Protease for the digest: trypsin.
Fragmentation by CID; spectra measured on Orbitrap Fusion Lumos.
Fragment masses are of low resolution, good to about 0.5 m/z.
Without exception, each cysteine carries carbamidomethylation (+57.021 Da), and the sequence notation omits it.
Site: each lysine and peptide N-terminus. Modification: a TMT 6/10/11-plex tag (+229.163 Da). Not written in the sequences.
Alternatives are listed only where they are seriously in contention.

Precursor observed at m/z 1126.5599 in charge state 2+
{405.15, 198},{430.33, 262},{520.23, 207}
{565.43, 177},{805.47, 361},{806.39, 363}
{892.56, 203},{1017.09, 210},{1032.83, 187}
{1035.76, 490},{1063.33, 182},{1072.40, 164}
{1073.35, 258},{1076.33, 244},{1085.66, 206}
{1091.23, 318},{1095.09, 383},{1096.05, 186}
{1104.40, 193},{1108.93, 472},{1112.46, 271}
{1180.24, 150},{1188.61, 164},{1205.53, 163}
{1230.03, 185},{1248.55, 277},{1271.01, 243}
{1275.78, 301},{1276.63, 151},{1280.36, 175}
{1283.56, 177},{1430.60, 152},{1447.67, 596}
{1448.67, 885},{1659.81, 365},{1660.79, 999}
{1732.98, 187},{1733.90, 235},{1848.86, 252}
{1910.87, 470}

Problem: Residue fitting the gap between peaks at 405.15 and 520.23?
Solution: With a residue mass of 115.03, aspartate (D) matches the gap of 115.08.

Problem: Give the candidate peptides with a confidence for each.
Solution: ISYPDLEEVQTLDDTER [high, 99%]

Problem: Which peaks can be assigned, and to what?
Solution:
405.15 y3
430.33 b2
520.23 y4
565.43 a3
805.47 b5
1188.61 y10-NH3
1205.53 y10
1275.78 b9
1276.63 b9 13C
1430.60 y12-NH3
1447.67 y12
1659.81 y14
1732.98 b13
1733.90 b13 13C

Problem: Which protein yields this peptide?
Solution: Deoxyuridine 5'-triphosphate nucleotidohydrolase (Dut, Q9CQ43), residues 135 to 151.

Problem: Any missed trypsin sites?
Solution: It has none.

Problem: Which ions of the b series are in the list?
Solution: b2, b5, b9 and b13.

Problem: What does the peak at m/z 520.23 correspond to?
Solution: m/z 520.23 is identified as y4, representing the last 4 residues (DTER), charge 1+.